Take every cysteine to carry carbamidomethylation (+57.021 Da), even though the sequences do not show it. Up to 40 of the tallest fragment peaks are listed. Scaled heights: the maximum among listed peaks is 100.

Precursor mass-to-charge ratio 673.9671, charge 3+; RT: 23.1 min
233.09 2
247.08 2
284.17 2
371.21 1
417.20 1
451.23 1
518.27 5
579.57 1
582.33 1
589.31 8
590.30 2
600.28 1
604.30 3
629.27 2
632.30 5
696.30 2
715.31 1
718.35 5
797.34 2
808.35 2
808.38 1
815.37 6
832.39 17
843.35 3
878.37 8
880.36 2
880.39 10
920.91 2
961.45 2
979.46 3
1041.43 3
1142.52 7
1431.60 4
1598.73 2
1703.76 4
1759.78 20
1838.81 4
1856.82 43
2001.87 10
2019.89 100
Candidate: YPGSGGIMDYFNEAFSHK, confident
Modified residues: none; Monoisotopic mass: 2018.8833 Da; Protein's organism: Akkermansia muciniphila; Precursor neutral mass: 2018.879 Da
Ions assigned: {"2019.89": "prec", "1856.82": "y17", "1759.78": "y16", "832.39": "y7", "880.39": "y16++", "878.37": "b9", "589.31": "y5", "1142.52": "y9", "815.37": "y7-NH3", "518.27": "y4", "718.35": "y6", "632.30": "b7", "1838.81": "y17-H2O", "1431.60": "b13", "979.46": "y8", "1041.43": "b10", "629.27": "y10++", "284.17": "y2", "961.45": "y8-H2O", "808.38": "y14++", "371.21": "y3"}

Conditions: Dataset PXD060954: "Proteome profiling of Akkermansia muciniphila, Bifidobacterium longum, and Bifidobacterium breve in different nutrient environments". The sample was obtained from Akkermansia muciniphila ATCC BAA-835. Protease for the digest: trypsin. MS instrument: timsTOF Pro.